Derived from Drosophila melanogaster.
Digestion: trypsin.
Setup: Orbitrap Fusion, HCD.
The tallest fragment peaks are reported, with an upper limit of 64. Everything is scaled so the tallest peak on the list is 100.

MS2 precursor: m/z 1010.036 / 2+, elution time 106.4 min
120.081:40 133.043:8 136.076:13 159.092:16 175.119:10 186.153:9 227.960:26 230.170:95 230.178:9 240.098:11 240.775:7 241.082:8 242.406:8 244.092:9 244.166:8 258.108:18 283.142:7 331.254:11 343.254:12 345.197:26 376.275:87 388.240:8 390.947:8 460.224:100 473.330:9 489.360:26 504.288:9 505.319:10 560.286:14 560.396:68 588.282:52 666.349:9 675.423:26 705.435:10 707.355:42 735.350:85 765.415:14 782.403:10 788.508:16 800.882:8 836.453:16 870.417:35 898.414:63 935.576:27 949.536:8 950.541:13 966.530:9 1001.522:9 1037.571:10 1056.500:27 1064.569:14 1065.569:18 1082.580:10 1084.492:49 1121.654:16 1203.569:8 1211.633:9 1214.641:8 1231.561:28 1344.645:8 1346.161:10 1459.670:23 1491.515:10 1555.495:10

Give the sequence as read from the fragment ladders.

Precursor m/z = 1010.036, charge = 2+, neutral mass = 2018.057 Da.

y ions: C-terminus first, starting mass water plus a proton (19.018):
y1 376.275: +357.257 = K(+229.16)
y2 489.360: +113.085 = L/I
y3 560.396: +71.036 = A
y4 675.423: +115.027 = D
y5 788.508: +113.085 = L/I
y6 935.576: +147.068 = F
y7 1121.654: +186.078 = W
From the last y ion to the whole peptide (MH+): 897.41 = a stretch that the mass alone does not identify

b-ion series, N-terminus onward, starting at 1.007 (a proton):
b1 345.197: +344.190 = D with the terminal +229.16
b2 460.224: +115.027 = D
b3 588.282: +128.058 = Q
b4 735.350: +147.068 = F
b5 898.414: +163.064 = Y
b6 1084.492: +186.078 = W
b7 1231.561: +147.069 = F
b8 1344.645: +113.084 = L/I
b9 1459.670: +115.025 = D
Remainder from the last b ion to MH+ minus water: 541.38 = a stretch that the mass alone does not identify

The peptide that matches is [TMT6plex]-DDQFYWFIDALK[TMT6plex], with a calculated mass of 2018.056 Da. The steps do not tell L from I, so the letters chosen there are not shown by the ladders.

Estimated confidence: 99%
Annotated peaks:
120.081  immonium F
136.076  immonium Y
159.092  immonium W
230.170  whole tag
244.092  int. DQ
345.197  b1
376.275  y1
460.224  b2
489.360  y2
560.286  a3
560.396  y3
588.282  b3
675.423  y4
707.355  a4
735.350  b4
788.508  y5
870.417  a5
898.414  b5
935.576  y6
1001.522  p-17(2+)
1056.500  a6
1084.492  b6
1121.654  y7
1203.569  a7
1231.561  b7
1344.645  b8
1459.670  b9